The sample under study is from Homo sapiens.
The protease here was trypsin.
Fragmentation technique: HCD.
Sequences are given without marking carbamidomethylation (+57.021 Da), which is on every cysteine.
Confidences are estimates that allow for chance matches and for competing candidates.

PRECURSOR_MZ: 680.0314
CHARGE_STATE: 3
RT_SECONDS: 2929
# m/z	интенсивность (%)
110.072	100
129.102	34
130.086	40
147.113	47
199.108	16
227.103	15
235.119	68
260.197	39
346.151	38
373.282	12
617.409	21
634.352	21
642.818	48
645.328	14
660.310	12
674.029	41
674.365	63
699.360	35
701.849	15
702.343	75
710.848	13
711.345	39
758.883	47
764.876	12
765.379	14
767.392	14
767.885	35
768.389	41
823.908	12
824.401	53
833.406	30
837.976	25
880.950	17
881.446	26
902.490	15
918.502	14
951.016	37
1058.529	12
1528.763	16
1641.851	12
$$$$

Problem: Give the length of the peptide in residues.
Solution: Residue count: 17.

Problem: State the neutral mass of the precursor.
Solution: The expression (m/z − 1.00728) × 3 evaluates to 2037.072 Da.

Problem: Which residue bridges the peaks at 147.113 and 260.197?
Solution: The spacing of 113.084 matches leucine or isoleucine (L/I), whose residue mass is 113.084.

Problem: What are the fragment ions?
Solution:
147.113,y1
260.197,y2
373.282,y3
617.409,y5
918.502,y8
837.976,y14(2+)
902.490,y15(2+)
951.016,y16(2+)
235.119,b2
711.345,b12(2+)
767.885,b13(2+)
833.406,b14(2+)
129.102,y1-H2O
130.086,y1-NH3
346.151,b3-H2O
702.343,b12-H2O(2+)
758.883,b13-H2O(2+)
824.401,b14-H2O(2+)
880.950,b15-H2O(2+)
674.029,parent-H2O(3+)
199.108,internal PE-CO
227.103,internal PE
660.310,internal PEYNR
110.072,H immonium
674.365,parent-H2O(3+) isotope
768.389,b13(2+) isotope
881.446,b15-H2O(2+) isotope

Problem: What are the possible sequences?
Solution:
1) HPEYNRPLLAN(+0.98)DLMLIK: probable, 95%

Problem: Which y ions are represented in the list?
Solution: y1, y2, y3, y5, y8, y14, y15 and y16.

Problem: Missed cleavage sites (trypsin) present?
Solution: No missed sites.

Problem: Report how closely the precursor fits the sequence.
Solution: m/z (calc) = 680.0312; error = +0.3 ppm.